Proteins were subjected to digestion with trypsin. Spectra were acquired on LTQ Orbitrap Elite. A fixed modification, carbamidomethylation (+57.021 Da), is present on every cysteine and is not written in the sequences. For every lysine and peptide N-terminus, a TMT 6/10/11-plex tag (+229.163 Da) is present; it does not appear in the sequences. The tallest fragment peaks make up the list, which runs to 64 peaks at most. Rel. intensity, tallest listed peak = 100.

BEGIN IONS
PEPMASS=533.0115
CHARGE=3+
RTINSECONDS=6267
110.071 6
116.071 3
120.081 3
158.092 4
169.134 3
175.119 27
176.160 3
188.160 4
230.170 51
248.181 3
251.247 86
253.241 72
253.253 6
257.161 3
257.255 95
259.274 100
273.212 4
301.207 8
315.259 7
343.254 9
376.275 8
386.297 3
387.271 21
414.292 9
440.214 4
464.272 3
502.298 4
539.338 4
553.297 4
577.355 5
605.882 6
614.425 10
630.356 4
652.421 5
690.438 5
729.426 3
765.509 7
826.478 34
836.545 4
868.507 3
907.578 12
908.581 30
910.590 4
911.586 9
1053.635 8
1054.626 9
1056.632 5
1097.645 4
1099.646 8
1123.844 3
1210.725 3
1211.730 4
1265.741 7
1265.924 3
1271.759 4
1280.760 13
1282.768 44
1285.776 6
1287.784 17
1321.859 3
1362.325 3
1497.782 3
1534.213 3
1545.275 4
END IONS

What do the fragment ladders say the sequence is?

The precursor appears at m/z 533.0115 with charge 3+; its neutral mass is 1596.013 Da.

y ladder, read from the C-terminal end, beginning with water plus a proton (19.018):
y1 175.119: +156.101 = R
y3 387.271: +212.152 = a mass that would fit L/I + V
y4 502.298: +115.027 = D
y5 630.356: +128.058 = Q
y6 729.426: +99.070 = V
y7 826.478: +97.052 = P
Last y -> MH+ (whole peptide): 770.54 = unidentified residues

Reading the b ions from the N-terminus, with a proton (1.007) as the start:
b1 343.254: +342.247 = L/I with the terminal +229.16
b2 414.292: +71.038 = A

Across the two ladders, b 414.292 to the complement of y 826.478: 357.26 = K(+229.16)

So far the sequence reads LAKPVQD[gap 212.152]R, with masses in place of the unread parts. L = Leu or Ile.

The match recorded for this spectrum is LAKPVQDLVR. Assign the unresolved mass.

212.152 = LV (calculated 212.152)
The whole peptide comes to 1596.013 Da, against 1596.013 measured.

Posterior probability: 99%
Assigned peaks:
* 175.119 = y1
* 387.271 = y3
* 502.298 = y4
* 630.356 = y5
* 729.426 = y6
* 826.478 = y7
* 343.254 = b1
* 414.292 = b2
* 605.882 = b7^2
* 158.092 = y1-17
* 257.161 = y2-17
* 315.259 = a1
* 386.297 = a2
* 230.170 = intact tag